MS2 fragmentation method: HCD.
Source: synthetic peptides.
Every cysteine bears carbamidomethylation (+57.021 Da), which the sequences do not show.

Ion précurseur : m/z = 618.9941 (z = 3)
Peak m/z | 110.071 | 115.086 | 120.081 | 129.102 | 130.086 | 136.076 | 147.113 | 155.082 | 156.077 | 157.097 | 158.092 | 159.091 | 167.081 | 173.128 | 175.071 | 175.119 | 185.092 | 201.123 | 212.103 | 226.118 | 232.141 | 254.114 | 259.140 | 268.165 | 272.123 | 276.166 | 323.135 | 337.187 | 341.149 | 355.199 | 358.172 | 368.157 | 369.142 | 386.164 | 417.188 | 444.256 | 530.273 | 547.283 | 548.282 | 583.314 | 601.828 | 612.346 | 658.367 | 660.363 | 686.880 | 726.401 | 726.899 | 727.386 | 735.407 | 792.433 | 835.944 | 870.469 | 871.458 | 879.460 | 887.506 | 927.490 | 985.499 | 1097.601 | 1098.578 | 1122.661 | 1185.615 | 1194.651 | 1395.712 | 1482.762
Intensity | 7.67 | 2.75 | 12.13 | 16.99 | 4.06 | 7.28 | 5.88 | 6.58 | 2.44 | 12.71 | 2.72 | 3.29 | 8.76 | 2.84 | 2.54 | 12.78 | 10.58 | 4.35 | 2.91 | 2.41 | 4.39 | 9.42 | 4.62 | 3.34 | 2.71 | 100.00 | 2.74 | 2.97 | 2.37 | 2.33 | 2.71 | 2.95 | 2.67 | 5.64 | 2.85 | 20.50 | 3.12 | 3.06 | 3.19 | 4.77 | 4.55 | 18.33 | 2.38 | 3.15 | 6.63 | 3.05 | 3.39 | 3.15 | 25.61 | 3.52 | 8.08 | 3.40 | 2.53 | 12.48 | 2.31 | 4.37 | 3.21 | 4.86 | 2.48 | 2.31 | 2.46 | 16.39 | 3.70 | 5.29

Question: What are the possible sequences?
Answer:
* PSSNPGLSLDARLGVDTR | 0.99

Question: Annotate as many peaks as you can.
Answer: internal-PG 155.082; a2 157.097; y1-NH3 158.092; b2-H2O 167.081; internal-LS-CO 173.128; internal-SS 175.071; y1 175.119; b2 185.092; internal-LS 201.123; internal-NP 212.103; b3-H2O 254.114; y2-NH3 259.140; internal-PGL 268.165; b3 272.123; y2 276.166; internal-PGLS 355.199; a4 358.172; b4-H2O 368.157; b4-NH3 369.142; b4 386.164; y8(2+) 444.256; y5 547.283; y11(2+) 601.828; y12(2+) 658.367; y6 660.363; y13(2+) 686.880; y14-H2O(2+) 726.401; y14-NH3(2+) 726.899; y14(2+) 735.407; y15(2+) 792.433; y16(2+) 835.944; y17(2+) 879.460; y8 887.506; y9-NH3 985.499; y10-H2O 1097.601; y11-NH3 1185.615